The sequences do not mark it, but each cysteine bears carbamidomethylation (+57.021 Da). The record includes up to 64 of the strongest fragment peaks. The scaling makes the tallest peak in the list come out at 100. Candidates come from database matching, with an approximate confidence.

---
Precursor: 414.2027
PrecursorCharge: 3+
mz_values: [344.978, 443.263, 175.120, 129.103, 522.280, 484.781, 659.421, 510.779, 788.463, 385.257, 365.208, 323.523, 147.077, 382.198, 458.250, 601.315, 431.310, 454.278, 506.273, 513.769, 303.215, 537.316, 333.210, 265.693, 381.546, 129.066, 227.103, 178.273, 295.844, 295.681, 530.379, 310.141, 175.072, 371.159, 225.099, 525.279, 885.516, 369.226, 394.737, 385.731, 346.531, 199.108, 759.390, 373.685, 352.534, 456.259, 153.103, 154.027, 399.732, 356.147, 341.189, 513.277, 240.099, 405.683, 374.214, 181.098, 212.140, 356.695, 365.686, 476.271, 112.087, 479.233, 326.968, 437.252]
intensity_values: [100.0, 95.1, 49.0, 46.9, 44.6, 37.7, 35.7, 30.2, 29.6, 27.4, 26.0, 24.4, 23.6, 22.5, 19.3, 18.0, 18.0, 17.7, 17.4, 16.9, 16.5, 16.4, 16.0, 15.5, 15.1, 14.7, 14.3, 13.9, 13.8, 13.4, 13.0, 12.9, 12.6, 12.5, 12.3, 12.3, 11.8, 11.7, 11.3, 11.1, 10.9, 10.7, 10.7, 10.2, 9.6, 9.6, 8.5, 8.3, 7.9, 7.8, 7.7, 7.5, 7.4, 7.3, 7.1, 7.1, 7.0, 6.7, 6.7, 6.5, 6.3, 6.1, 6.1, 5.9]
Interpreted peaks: 175.120 y1 | 303.215 y2 | 431.310 y3 | 530.379 y4 | 265.693 y4^2 | 659.421 y5 | 788.463 y6 | 394.737 y6^2 | 885.516 y7 | 443.263 y7^2 | 295.844 y7^3 | 175.072 b2 | 385.731 y6-18^2 | 484.781 y8-98^2 | 147.077 a2 | 381.546 p-98^3 | 356.147 PEE internal | 112.087 imm(R-17)
Sequences that fit:
  SST[+79.9663]PEEVKKR (confidence 95%)
PTMs: phosphorylation on T3
Precursor mass error: +0.2 ppm
Intensity explained: 36%
Observed mass: 1239.586 Da
Stretches of unproven order: none

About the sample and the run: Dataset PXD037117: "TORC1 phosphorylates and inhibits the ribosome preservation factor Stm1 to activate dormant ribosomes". The study covers Saccharomyces cerevisiae and Homo sapiens. Conditions of this sample: extract: phosphopeptides (Fe(III)-IMAC enrichment). Acquisition was done on Orbitrap Fusion Lumos.